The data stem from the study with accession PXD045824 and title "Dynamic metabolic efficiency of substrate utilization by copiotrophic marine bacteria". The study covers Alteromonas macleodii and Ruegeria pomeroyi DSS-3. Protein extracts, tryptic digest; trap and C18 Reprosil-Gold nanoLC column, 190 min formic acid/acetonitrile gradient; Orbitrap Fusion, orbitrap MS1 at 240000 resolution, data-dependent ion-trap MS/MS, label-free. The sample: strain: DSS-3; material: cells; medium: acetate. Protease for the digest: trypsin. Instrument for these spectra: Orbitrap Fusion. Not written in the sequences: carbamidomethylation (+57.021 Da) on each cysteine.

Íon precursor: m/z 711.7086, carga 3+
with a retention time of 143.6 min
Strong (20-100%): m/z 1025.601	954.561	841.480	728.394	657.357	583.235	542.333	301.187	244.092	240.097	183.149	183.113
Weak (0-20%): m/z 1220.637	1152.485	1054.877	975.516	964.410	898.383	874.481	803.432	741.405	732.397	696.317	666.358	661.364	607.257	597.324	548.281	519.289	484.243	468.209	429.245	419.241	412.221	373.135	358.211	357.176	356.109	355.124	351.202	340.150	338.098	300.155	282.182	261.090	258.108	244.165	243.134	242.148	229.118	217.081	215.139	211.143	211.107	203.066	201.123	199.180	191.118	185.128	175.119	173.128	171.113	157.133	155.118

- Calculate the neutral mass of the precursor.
  2132.104 Da [(m/z − 1.00728) × 3].

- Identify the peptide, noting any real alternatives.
  [Gln->pyro-Glu]-QVEQDLDSPIAILADLQGPK, 99%

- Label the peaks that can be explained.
  157.133 -> IA-CO internal, 183.113 -> a2, 183.149 -> PI-CO internal, 185.128 -> IA internal, 201.123 -> VE-CO internal, 203.066 -> DS internal, 211.107 -> b2, 211.143 -> PI internal, 229.118 -> VE internal, 240.097 -> EQ-H2O internal, 242.148 -> LQ internal, 244.092 -> QD internal, 244.165 -> y2, 258.108 -> EQ internal, 282.182 -> PIA internal, 300.155 -> LAD internal, 301.187 -> y3, 340.150 -> b3, 355.124 -> EQD-H2O internal, 357.176 -> VEQ internal, 373.135 -> EQD internal, 412.221 -> y4-NH3, 429.245 -> y4, 468.209 -> b4, 542.333 -> y5, 583.235 -> b5, 657.357 -> y6, 696.317 -> b6, 728.394 -> y7, 841.480 -> y8, 898.383 -> b8, 954.561 -> y9, 1025.601 -> y10
Probably mixed in: AFGTSISPWIVTAAALEPFR [z=3] - 175.119 -> y1, 419.241 -> y3, 548.281 -> y4, 661.364 -> y5, 874.481 -> y8